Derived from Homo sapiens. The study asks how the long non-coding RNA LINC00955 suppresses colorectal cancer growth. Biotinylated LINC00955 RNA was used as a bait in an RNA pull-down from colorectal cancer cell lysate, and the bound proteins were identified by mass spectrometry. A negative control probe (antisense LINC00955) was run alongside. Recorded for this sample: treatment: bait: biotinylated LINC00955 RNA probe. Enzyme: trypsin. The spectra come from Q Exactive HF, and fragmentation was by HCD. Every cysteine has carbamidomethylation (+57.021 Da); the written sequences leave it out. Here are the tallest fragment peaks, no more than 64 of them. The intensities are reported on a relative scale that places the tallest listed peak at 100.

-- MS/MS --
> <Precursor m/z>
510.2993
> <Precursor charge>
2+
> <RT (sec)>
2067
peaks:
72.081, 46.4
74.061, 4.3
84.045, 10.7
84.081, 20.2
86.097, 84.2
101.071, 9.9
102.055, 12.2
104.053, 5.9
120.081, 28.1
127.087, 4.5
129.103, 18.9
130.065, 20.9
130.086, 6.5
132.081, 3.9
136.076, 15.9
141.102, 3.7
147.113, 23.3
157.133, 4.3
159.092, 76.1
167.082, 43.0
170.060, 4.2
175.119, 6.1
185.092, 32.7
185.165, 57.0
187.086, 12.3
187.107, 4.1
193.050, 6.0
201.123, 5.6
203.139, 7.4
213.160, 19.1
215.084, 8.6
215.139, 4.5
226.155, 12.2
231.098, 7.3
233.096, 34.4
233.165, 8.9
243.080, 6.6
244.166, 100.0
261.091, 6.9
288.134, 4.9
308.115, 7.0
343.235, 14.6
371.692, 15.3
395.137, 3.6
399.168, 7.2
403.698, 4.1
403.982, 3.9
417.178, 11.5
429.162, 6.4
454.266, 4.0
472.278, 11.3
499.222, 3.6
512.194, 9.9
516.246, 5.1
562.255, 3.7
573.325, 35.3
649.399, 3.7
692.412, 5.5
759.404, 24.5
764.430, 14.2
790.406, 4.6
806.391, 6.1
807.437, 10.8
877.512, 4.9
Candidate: VLDFQK[Carbamyl]VK
Est. probability: 40%
Precursor neutral mass: 1018.584 Da
Explained peaks:
  72.081 imm V
  84.045 imm Q-17
  84.081 imm K-17
  86.097 imm L/I
  101.071 imm Q
  120.081 imm F
  129.103 y(1)-18
  130.086 y(1)-17
  147.113 y(1)
  185.165 a(2)
  213.160 b(2)
  692.412 y(5)
  790.406 y(6)-17
  807.437 y(6)